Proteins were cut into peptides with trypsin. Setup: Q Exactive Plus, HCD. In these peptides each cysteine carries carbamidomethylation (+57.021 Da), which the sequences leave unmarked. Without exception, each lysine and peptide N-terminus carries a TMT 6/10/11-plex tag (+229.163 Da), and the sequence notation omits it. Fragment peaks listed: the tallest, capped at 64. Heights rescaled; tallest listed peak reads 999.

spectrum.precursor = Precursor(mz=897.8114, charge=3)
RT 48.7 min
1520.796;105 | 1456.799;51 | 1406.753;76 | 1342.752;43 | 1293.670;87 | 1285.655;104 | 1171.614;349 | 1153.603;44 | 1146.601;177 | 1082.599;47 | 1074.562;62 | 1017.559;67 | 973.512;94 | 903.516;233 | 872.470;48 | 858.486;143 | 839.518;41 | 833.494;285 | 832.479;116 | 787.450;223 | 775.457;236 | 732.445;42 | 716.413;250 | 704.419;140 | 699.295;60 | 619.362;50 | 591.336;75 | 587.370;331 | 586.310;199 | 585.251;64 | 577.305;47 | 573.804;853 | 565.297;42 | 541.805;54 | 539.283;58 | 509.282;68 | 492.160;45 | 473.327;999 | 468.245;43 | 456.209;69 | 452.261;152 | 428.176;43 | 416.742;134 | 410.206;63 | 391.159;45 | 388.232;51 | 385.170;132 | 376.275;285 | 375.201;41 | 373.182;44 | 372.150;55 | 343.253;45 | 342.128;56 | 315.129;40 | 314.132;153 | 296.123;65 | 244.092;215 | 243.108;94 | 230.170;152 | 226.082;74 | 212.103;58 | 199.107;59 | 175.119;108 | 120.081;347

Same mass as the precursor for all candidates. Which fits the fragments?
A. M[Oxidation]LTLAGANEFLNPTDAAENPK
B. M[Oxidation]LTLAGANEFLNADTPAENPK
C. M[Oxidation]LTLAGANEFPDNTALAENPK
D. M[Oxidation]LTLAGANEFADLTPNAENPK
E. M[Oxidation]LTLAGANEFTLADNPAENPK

Best fit: A

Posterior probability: 99%
Identified fragments: y_2 at 473.327, y_9 at 1171.614, imm(F) at 120.081, y_3 at 587.370, y_1 at 376.275, y_4 at 716.413, b_5 at 775.457, b_7 at 903.516, y_5 at 787.450, int NE at 244.092, y_9++ at 586.310, b_9 at 1146.601, int PTD at 314.132, intact tag at 230.170, y_6 at 858.486, b_4 at 704.419, int PTDA at 385.170, b_6 at 832.479, b_12 at 1520.796, y_10 at 1285.655, y_7 at 973.512, int GAN at 243.108, b_10 at 1293.670, b_11 at 1406.753, b_3 at 591.336, int NE-H2O at 226.082, int PTDAA at 456.209, b_8 at 1017.559, int PTD-H2O at 296.123, int PTDAAE at 585.251, y_8 at 1074.562, int PT at 199.107, int NP at 212.103, int GANE at 372.150, b_12-CH4SO at 1456.799, b_9-CH4SO at 1082.599, y_9-H2O++ at 577.305, int NEF at 391.159, y_9-H2O at 1153.603, int NPTD at 428.176, b_11-CH4SO at 1342.752, int FLN at 375.201, b_7-CH4SO at 839.518, int ANE at 315.129